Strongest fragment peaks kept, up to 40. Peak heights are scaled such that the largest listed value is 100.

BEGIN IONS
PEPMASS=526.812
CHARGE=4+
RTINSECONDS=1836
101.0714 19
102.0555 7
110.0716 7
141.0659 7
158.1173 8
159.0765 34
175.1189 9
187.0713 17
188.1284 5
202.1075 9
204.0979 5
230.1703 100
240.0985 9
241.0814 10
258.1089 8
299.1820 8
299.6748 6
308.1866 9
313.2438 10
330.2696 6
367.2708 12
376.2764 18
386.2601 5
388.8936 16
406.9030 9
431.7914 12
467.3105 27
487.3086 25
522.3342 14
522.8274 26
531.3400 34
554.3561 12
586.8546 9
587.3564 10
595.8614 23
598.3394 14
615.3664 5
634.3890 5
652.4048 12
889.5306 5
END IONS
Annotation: [(101.07, "imm(Q)"), (102.06, "imm(E)"), (159.08, "a2"), (187.07, "b2"), (230.17, "intact tag"), (240.10, "int QE-H2O"), (258.11, "int QE"), (367.27, "y2(2+)"), (376.28, "y1"), (431.79, "y3(2+)"), (467.31, "y4(2+)"), (487.31, "int EK[+229.1629]"), (522.33, "y5-H2O(2+)"), (522.83, "y5-NH3(2+)"), (531.34, "y5(2+)"), (554.36, "y8(3+)"), (586.85, "y6-H2O(2+)"), (587.36, "y6-H2O(2+) 13C"), (595.86, "y6(2+)"), (615.37, "int QEK[+229.1629]"), (652.40, "y7(2+)")]
Peptide call: DAQEK[+229.1629]LEQAEK[+229.1629]K[+229.1629] - firm, 99%
Elemental formula: C83[13C]12H161N20[15N]3O29
Theoretical neutral mass: 2103.2144 Da
Explained intensity: 74%
Organism: Mus musculus
Observed mass: 2103.219 Da

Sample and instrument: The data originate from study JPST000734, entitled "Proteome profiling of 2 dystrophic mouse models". Sample: Mus musculus. Sample details: strain: C57BL/6 background; material: tibialis anterior muscle; health: mixed: healthy and Duchenne muscular dystrophy models; multiplexed genotypes: wild type, mdx, mdx52 (3 mice each); fraction: IEF fraction 71. Digestion was done with trypsin. These are HCD spectra acquired on Q Exactive.